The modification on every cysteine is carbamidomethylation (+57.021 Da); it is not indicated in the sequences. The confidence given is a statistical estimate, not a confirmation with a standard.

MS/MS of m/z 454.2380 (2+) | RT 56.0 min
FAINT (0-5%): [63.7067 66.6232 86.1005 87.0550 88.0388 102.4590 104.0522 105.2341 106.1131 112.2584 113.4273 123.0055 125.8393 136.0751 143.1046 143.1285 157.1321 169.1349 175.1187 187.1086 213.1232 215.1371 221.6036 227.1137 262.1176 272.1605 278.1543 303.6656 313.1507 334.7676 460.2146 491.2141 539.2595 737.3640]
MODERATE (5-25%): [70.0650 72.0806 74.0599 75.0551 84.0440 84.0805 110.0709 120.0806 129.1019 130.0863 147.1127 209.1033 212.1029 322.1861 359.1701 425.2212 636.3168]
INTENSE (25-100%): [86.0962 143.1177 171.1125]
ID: GITPNFMK 99%
Modified residues: none
Chemical formula: C41H66N10O11S
Monoisotopic mass: 906.4633 Da
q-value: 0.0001
Observed mass: 906.461 Da
Assignments: 147.11 = y1 | 278.15 = y2 | 425.22 = y3 | 539.26 = y4 | 636.32 = y5 | 737.36 = y6 | 171.11 = b2 | 272.16 = b3 | 129.10 = y1-H2O | 130.09 = y1-NH3 | 143.12 = a2 | 212.10 = internal PN | 215.14 = internal IT | 262.12 = internal NF | 313.15 = internal TPN | 359.17 = internal PNF | 70.07 = immonium P | 74.06 = immonium T | 84.08 = immonium K-NH3 | 86.10 = immonium L/I | 87.06 = immonium N | 104.05 = immonium M | 120.08 = immonium F

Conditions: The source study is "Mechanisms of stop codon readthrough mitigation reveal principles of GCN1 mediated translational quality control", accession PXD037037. Species listed for the study: Caenorhabditis elegans and Homo sapiens. Protease for the digest: trypsin. Mass spectrometer: Q Exactive HF. Fragmentation method: HCD.